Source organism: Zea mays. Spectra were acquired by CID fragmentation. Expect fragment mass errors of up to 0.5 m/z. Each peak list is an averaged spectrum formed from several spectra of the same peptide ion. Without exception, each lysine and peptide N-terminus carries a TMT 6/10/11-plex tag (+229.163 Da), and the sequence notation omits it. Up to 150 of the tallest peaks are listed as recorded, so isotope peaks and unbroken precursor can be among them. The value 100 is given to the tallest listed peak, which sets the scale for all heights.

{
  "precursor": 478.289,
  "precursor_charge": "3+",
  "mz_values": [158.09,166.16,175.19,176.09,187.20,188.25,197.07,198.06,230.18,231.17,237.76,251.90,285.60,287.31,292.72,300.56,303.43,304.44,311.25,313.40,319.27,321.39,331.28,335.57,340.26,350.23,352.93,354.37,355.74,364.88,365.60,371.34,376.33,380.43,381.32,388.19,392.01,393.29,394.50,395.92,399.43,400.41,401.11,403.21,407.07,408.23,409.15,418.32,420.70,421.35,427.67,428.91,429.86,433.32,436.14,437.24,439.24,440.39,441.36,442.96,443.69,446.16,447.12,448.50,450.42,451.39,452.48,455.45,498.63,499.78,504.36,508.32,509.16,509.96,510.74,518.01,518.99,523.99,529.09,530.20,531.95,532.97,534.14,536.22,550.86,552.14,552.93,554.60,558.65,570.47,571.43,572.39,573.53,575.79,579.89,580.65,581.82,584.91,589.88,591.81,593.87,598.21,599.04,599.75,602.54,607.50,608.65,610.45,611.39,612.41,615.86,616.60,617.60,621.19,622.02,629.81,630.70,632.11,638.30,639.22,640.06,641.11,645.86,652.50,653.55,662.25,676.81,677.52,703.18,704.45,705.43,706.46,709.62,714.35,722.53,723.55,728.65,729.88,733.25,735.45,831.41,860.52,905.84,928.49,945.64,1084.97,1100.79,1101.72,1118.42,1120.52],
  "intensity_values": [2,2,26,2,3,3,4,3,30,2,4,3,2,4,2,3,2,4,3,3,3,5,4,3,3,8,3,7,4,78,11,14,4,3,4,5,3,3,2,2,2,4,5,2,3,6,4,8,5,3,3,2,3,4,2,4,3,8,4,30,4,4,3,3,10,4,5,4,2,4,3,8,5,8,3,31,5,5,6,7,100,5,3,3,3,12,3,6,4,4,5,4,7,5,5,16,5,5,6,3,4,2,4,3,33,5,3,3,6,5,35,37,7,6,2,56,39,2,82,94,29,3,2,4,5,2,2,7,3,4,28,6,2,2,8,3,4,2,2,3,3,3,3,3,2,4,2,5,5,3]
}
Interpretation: TSTGEKPVR
How sure: 99%
Also possible: n/a
Molecular formula: C56[13C]8H111N15[15N]2O19
Matched intensity: 28%
Bond coverage: 6 of 8
Protein match: Malate dehydrogenase, cytoplasmic (Q08062)
Position in protein: 203-211
Peak annotations: 175.19 = y1, 371.34 = y3, 728.65 = y4, 364.88 = y4++, 508.32 = y7++, 552.14 = y8++, 331.28 = b1, 418.32 = b2, 705.43 = b5, 531.95 = b6++, 580.65 = b7++, 629.81 = b8++, 706.46 = b5 isotope